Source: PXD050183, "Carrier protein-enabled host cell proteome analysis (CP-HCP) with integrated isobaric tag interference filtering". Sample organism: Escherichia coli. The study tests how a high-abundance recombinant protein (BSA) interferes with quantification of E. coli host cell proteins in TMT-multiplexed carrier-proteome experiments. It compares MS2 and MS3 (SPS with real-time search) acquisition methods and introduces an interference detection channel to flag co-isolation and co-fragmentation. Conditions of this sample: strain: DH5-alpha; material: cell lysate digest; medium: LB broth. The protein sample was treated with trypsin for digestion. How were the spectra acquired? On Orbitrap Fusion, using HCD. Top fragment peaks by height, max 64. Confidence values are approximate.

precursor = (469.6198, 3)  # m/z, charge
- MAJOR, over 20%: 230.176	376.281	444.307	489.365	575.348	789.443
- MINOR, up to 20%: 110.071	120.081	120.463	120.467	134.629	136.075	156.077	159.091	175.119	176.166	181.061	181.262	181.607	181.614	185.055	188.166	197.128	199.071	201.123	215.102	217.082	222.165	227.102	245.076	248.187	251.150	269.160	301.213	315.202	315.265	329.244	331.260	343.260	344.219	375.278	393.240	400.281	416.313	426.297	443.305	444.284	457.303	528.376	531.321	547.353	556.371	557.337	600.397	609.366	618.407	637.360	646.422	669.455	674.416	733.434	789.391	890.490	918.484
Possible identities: {"(+229.16)-ITMVDELK(+229.16)": 0.99}
Modifications: a TMT 6/10/11-plex tag on the N-terminus and a TMT 6/10/11-plex tag on K8
Formula: C57[13C]8H113N11[15N]2O18S
Calculated monoisotopic mass: 1405.8256 Da
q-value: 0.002
Species: Escherichia coli
Measured neutral mass: 1405.838 Da
Cleavage: one end was not made by the enzyme
Residues the ladder does not order: none
Assignments:
- 217.082: int(DE-CO)
- 245.076: int(DE)
- 315.265: a1
- 343.260: b1
- 376.281: y1
- 416.313: a2
- 426.297: b2-H2O
- 444.307: b2
- 489.365: y2
- 547.353: a3
- 557.337: b3-H2O
- 575.348: b3
- 600.397: y3-H2O
- 618.407: y3
- 646.422: a4
- 674.416: b4
- 733.434: y4
- 789.443: b5
- 890.490: a6
- 918.484: b6